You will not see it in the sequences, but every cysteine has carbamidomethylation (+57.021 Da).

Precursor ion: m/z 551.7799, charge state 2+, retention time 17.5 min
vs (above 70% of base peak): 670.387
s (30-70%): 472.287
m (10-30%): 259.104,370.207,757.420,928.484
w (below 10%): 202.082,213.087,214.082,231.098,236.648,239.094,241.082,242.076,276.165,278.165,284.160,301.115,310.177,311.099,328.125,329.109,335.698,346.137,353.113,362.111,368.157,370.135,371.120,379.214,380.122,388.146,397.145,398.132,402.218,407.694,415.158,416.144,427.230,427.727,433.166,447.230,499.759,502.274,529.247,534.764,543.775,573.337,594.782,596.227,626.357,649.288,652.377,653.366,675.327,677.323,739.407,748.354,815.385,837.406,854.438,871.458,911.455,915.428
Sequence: SSGNSPTPVSR[Methyl]
Certainty: 85%
Other possibilities: none close
Formula: C44H75N15O18; Theoretical neutral mass: 1101.5415 Da; Bond coverage: 7 of 10; From protein: BAG family molecular chaperone regulator 4 (BAG4, O95429); Measured neutral mass: 1101.545 Da
Interpreted peaks: y2 at 276.17, y4 at 472.29, y5 at 573.34, y6 at 670.39, y6^2 at 335.70, y7 at 757.42, y7^2 at 379.21, y8 at 871.46, y9 at 928.48, b4 at 346.14, b5 at 433.17, y5-H2O^2 at 278.17, y6-H2O at 652.38, y6-NH3 at 653.37, y7-H2O at 739.41, y7-H2O^2 at 370.21, y8-NH3 at 854.44, y8-H2O^2 at 427.23, y9-NH3 at 911.46, b3-H2O at 214.08, b4-H2O at 328.13, b4-NH3 at 329.11, b5-H2O at 415.16, b5-NH3 at 416.14, internal NS at 202.08, internal SGN at 259.10, internal PVS at 284.16

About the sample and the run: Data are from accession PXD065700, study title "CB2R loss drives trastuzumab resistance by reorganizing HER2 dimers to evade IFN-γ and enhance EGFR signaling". Species: Homo sapiens. Experimental condition: strain: HEK293T; material: cells; genotype: wild type. For digestion, trypsin was used. Acquisition details: instrument Q Exactive, fragmentation HCD.